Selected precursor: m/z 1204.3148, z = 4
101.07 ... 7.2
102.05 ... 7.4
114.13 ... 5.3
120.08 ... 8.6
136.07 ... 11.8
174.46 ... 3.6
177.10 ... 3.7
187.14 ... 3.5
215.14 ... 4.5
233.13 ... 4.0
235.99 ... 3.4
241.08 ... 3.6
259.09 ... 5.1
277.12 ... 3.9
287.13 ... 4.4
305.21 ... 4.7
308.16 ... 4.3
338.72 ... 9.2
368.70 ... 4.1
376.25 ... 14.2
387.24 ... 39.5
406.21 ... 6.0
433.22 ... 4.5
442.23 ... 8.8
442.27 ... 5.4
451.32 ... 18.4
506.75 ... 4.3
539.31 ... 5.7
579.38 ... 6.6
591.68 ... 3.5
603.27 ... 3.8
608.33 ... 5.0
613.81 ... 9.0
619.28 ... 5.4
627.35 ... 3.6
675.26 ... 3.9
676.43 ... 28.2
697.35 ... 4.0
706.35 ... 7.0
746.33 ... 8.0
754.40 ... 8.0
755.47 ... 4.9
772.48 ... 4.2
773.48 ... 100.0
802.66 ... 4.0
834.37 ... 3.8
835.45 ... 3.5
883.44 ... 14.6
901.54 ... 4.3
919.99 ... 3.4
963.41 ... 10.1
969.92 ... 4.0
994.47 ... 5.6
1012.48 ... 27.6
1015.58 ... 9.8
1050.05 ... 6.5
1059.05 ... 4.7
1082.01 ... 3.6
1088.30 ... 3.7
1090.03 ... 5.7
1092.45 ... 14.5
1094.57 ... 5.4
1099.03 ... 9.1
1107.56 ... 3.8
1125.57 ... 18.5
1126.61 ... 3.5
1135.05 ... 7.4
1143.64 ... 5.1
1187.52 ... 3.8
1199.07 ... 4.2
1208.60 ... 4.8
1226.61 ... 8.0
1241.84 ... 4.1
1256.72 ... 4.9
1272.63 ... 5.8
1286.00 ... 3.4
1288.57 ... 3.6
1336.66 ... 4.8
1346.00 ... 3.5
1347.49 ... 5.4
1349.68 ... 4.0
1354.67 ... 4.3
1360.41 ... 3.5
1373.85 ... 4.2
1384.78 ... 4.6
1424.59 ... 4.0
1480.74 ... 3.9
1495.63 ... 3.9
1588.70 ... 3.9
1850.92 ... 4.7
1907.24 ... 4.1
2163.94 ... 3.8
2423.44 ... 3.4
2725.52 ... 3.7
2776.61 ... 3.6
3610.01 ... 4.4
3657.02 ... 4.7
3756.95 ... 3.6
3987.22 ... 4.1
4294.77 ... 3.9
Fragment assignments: immonium Q = 101.07, immonium E = 102.05, immonium F = 120.08, immonium Y = 136.07, internal IT-CO = 187.14, internal IT = 215.14, internal EE-H2O = 241.08, internal EE = 259.09, internal FE = 277.12, internal TQG = 287.13, whole tag = 305.21, y3^2+ = 338.72, b1 = 376.25, y4^2+ = 387.24, y1 = 451.32, b2 = 539.31, y2 = 579.38, b3-H2O = 608.33, y3 = 676.43, b4 = 754.40, y4-H2O = 755.47, y4 = 773.48, b5 = 883.44, y5 = 901.54, y13-H3PO4^2+ = 919.99, b6-H2O = 994.47, b6 = 1012.48, y6 = 1015.58, y15-H3PO4^2+ = 1050.05, y15-H2O^2+ = 1090.03, y15^2+ = 1099.03, b7-H2O = 1107.56, b7 = 1125.57, y7-NH3 = 1126.61, y7 = 1143.64, b8-H2O = 1208.60, b8 = 1226.61, y8 = 1256.72, b9-H2O = 1336.66, b9 = 1354.67, y9 = 1384.78
Proposed sequence: (+304.21)-AYSQEEITQGFEETGDTLY(+79.97)APYST(+79.97)HFQLQNQPPQK(+304.21)
Chance of being right: 15%
Other candidates: (+304.21)-AYSQEEITQGFEETGDT(+79.97)LYAPYST(+79.97)HFQLQNQPPQK(+304.21) 10%; (+304.21)-AYSQEEITQGFEETGDTLY(+79.97)APYS(+79.97)THFQLQNQPPQK(+304.21) 10%; (+304.21)-AYSQEEITQGFEET(+79.97)GDTLYAPYST(+79.97)HFQLQNQPPQK(+304.21) 10%; none of these 55%

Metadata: The sample under study is from Homo sapiens. Proteolytic enzyme: trypsin. Fragmentation: HCD; instrument: Orbitrap Exploris 480.